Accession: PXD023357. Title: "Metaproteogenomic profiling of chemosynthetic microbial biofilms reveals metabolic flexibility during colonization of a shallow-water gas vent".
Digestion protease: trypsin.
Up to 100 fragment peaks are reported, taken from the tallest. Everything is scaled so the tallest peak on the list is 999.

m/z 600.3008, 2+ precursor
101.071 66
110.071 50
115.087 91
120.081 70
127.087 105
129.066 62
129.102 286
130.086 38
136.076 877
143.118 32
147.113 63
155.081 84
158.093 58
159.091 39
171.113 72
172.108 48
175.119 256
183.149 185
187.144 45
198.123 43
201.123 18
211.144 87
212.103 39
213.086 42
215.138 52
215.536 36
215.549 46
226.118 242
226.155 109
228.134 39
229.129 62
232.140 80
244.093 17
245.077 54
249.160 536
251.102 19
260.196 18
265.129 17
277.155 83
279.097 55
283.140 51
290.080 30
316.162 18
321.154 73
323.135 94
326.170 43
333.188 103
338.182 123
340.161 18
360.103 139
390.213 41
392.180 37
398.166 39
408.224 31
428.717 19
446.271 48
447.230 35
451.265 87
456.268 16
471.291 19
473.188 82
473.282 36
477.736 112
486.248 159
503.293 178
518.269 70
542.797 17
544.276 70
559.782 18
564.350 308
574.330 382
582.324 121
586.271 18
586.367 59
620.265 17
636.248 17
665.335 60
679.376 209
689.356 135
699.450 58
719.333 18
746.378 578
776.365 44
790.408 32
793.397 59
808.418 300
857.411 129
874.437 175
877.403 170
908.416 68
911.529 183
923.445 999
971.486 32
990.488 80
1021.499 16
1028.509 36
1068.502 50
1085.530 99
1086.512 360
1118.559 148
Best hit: LYDEDLIYR
Certainty: 0.99
Next best: none
Theoretical neutral mass: 1198.5870 Da
Mass error: +0.0 ppm
Explained intensity: 43%
Bonds covered: 8 of 8
Neutral mass: 1198.587 Da
Order not shown by the fragments: none
Peak labels:
- 136.076: imm. Y
- 158.093: y1-NH3
- 175.119: y1
- 245.077: internal-DE
- 249.160: a2
- 251.102: internal-YD-CO
- 277.155: b2
- 279.097: internal-YD
- 321.154: y2-NH3
- 338.182: y2
- 360.103: internal-DED
- 392.180: b3
- 451.265: y3
- 473.188: internal-DEDL
- 564.350: y4
- 636.248: b5
- 679.376: y5
- 790.408: y6-H2O
- 808.418: y6
- 923.445: y7
- 1068.502: y8-H2O
- 1086.512: y8
Probably mixed in: KTLLPKPIDQFASANR (3+, m/z 600.34): y4 447.230, y5 518.269, y6 665.335, y7 793.397, y8 908.416, y9 1021.499, y10 1118.559